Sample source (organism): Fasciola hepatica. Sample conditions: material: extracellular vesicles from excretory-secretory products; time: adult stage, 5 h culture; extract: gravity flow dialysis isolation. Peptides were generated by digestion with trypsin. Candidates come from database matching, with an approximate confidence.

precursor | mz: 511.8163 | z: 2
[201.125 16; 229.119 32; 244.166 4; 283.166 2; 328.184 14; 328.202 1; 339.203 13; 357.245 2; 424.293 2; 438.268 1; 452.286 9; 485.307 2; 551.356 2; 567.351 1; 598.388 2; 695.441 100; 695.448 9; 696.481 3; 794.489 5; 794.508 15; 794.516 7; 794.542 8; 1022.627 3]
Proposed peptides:
* DIVPLQIPK [0.99]
Elemental formula: C48H83N11O13
Calculated monoisotopic mass: 1021.6172 Da
Share of listed intensity explained: 45%
Backbone bonds with an ion: 6 of 8
Observed mass: 1021.618 Da
Order not shown by the fragments: D1-I2, P8-K9
Explained peaks:
mz,ion
229.119,b2
201.125,a2
328.184,b3
339.203,int(PLQ)
695.448,y6
452.286,int(PLQI)
794.516,y7
244.166,y2
1022.627,prec
357.245,y3
485.307,y4
598.388,y5
438.268,int(VPLQ)